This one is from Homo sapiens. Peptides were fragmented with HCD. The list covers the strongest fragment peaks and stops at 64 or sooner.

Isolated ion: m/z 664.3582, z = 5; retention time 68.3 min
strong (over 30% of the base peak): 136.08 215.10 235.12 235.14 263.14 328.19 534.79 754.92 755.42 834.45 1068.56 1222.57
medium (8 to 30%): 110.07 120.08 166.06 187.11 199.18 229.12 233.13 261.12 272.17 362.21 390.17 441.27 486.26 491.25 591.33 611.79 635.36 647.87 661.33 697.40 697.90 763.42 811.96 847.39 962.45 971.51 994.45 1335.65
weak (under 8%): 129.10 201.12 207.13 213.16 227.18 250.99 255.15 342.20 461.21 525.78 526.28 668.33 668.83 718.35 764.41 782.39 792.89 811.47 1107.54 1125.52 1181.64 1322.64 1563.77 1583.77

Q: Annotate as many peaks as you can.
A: 272.17 -> y2 +PR, 635.36 -> y5 +TYV, 763.42 -> y6 +Q, 834.45 -> y7 +A, 971.51 -> y8 +H, 486.26 -> y8(2+), 1068.56 -> y9 +P, 534.79 -> y9(2+), 1181.64 -> y10 +L, 591.33 -> y10(2+), 647.87 -> y11(2+) +L, 697.40 -> y12(2+) +V, 754.92 -> y13(2+) +D, 263.14 -> b2 +VY, 362.21 -> b3 +V, 1583.77 -> b13, 255.15 -> y2-NH3, 525.78 -> y9-H2O(2+), 235.14 -> a2, 187.11 -> internal DV-CO, 199.18 -> internal LL-CO, 201.12 -> internal LD-CO, 207.13 -> internal PH-CO, 213.16 -> internal VL, 215.10 -> internal DV, 227.18 -> internal LL, 229.12 -> internal LD, 233.13 -> internal PY-CO, 235.12 -> internal PH, 261.12 -> internal PY, 328.19 -> internal LDV, 342.20 -> internal LDL, 390.17 -> internal PYE, 441.27 -> internal LLDV, 461.21 -> internal PYEA, 718.35 -> internal PYEAKE, 110.07 -> imm(H), 120.08 -> imm(F), 136.08 -> imm(Y), 526.28 -> y9-H2O(2+) isotope, 697.90 -> y12(2+) isotope, 755.42 -> y13(2+) isotope

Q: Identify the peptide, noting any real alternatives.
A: VYVPYEAKEEFLDLLDVLLPHAQTYVPR (prob. 0.99)

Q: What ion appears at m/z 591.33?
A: That peak, m/z 591.33, is y10(2+): the last 10 residues (LPHAQTYVPR), charge 2+.

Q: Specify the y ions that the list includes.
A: y2, y5, y6, y7, y8, y9, y10, y11, y12 and y13.

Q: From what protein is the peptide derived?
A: U6 snRNA phosphodiesterase 1 (USB1, Q9BQ65), residues 85 to 112.

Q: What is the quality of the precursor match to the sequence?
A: Calculation gives m/z 664.3549, hence an error of +4.9 ppm.